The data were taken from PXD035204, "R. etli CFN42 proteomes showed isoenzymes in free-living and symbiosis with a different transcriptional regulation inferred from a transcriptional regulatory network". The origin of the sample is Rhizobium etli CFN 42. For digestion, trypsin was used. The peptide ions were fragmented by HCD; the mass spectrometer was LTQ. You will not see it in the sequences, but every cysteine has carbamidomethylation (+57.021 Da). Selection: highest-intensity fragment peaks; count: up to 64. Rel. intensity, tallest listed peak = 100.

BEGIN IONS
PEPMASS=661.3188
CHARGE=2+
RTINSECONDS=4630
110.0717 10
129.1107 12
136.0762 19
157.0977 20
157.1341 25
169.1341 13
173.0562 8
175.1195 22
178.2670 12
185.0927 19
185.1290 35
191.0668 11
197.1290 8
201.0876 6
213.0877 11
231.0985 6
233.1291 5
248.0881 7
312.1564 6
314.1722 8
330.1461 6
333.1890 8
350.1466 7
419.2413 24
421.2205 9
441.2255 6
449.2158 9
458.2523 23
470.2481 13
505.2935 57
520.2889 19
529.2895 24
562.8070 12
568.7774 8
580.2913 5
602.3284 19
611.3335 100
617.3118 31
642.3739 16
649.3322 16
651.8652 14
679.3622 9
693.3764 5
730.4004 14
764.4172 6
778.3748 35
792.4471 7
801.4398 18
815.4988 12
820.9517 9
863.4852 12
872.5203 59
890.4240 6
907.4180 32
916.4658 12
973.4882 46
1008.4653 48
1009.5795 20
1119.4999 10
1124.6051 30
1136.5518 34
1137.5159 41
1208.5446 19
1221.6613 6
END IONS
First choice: LAETEEETPFR [99%]
PTMs: none
Calculated monoisotopic mass: 1320.6198 Da
Precursor error: +2.5 ppm
Intensity explained: 28%
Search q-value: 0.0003
From protein: Hypothetical conserved protein (RHE_CH02816, Q2K6F2)
Fragment ions: a2 = 157.13 | y1 = 175.12 | b2 = 185.13 | b3 = 314.17 | y3 = 419.24 | y4 = 520.29 | y5 = 649.33 | y6 = 778.37 | y7 = 907.42 | y8 = 1008.47 | y9-18 = 1119.50 | y9 = 1137.52 | y10 = 1208.54
Likely also present: SPYGDALFHSAR (2+), giving b2 = 185.09 | y3 = 333.19 | y4 = 470.25 | y6 = 730.40 | y7 = 801.44 | y8 = 916.47 | y9 = 973.49 | y10 = 1136.55